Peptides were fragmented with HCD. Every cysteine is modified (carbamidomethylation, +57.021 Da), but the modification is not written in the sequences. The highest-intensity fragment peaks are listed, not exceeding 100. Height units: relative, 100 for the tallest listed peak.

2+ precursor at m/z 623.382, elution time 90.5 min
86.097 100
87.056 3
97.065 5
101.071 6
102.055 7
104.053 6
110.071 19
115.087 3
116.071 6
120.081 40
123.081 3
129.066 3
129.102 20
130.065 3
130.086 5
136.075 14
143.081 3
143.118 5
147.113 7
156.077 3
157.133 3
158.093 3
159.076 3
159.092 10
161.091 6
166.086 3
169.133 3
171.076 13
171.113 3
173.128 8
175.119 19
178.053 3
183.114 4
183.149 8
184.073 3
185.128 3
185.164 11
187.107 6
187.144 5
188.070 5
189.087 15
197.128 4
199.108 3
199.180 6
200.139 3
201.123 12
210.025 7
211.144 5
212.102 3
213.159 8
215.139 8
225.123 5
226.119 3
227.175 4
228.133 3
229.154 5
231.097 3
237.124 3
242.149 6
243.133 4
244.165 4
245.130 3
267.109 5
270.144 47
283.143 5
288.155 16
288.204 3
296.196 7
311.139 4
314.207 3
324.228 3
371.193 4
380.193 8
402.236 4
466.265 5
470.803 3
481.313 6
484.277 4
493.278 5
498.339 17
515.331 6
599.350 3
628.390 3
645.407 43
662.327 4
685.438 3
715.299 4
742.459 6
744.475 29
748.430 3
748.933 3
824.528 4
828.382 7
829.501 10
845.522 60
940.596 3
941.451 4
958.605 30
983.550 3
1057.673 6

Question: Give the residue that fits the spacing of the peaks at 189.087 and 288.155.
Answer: The match is valine (V): gap 99.068, residue mass 99.068.

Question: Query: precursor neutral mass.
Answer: 1244.749 Da, obtained as 2 × (m/z − 1.00728).

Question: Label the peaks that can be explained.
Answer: 86.10 = imm L/I, 845.52 = y7, 270.14 = b3-18, 645.41 = y5, 120.08 = imm F, 958.61 = y8, 744.48 = y6, 175.12 = y1, 498.34 = y4, 288.16 = b3, 189.09 = b2, 171.08 = b2-18, 201.12 = internal-TV, 185.16 = internal-VL-28, 215.14 = internal-LT, 213.16 = internal-VL, 183.15 = internal-PI-28, 173.13 = internal-TV-28, 296.20 = internal-TVL-18, 199.18 = internal-IL-28, 1057.67 = y9, 161.09 = a2, 481.31 = y4-17, 211.14 = internal-PI, 187.14 = internal-LT-28, 197.13 = internal-LT-18, 484.28 = b5-18, 183.11 = internal-TV-18, 227.18 = internal-IL, 940.60 = y8-18, 314.21 = internal-TVL, 158.09 = y1-17, 324.23 = internal-PIL, 470.80 = y8-18(2+), 288.20 = y2, 245.13 = internal-FP

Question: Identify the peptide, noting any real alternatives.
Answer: STVLTVFPILR (0.99)

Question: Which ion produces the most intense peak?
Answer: For m/z 86.097, the assignment is imm L/I: the immonium ion of leucine or isoleucine.

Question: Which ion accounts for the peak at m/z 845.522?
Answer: The peak at m/z 845.522 comes from y7, that is, the last 7 residues (TVFPILR), charge 1+.